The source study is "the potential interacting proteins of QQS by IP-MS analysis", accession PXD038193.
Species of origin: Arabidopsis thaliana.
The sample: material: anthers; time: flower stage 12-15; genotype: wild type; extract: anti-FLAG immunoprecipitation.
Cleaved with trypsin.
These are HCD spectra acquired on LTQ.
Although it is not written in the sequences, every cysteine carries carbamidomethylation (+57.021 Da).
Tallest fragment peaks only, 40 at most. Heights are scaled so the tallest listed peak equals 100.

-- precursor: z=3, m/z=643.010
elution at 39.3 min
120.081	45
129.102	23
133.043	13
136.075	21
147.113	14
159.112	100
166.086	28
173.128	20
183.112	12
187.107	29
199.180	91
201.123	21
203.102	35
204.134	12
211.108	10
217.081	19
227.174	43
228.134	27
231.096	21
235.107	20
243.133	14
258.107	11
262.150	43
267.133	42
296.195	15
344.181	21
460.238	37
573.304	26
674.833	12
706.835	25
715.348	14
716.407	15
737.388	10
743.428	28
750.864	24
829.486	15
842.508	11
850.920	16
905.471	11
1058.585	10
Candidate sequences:
  LLSLAGELANDEKPVDSR (high, 90%)
Modifications: none
Formula: C82H139N23O30
Precursor neutral mass: 1926.008 Da
Specificity: one end was not made by the enzyme
Fragment matches:
199.18,a2
262.15,y2
227.17,b2
706.84,y13-NH3++
750.86,y14++
850.92,y16++
296.20,b3-H2O
715.35,y13++
258.11,int(AGE)